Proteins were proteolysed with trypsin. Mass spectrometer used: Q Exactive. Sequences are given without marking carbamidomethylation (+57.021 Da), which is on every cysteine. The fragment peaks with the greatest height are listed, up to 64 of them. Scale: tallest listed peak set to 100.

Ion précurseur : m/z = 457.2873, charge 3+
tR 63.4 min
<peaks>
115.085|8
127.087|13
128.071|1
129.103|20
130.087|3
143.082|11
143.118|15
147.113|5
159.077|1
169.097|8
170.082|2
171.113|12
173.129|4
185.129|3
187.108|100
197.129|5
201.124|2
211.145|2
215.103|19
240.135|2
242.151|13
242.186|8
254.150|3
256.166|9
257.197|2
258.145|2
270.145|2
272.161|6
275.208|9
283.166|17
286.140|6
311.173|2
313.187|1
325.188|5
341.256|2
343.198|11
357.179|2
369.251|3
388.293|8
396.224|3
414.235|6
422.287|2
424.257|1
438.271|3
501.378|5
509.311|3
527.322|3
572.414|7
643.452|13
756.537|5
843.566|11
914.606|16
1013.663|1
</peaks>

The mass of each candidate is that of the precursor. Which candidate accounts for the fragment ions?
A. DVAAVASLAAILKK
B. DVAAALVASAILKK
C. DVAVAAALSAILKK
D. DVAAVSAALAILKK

Select A (DVAAVASLAAILKK).

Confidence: 99%
Annotated peaks:
147.113 y_1
275.208 y_2
388.293 y_3
501.378 y_4
572.414 y_5
643.452 y_6
756.537 y_7
843.566 y_8
422.287 y_8^2
914.606 y_9
215.103 b_2
286.140 b_3
357.179 b_4
129.103 y_1-H2O
130.087 y_1-NH3
257.197 y_2-H2O
187.108 a_2
258.145 a_3
143.082 internal-AA
143.118 internal-VA-CO
159.077 internal-AS
171.113 internal-VA
173.129 internal-SL-CO
185.129 internal-LA
201.124 internal-SL
242.151 internal-VAA
242.186 internal-LK
254.150 internal-ASL-H2O
256.166 internal-LAA
272.161 internal-ASL
313.187 internal-AAVA
343.198 internal-ASLA
369.251 internal-LAAI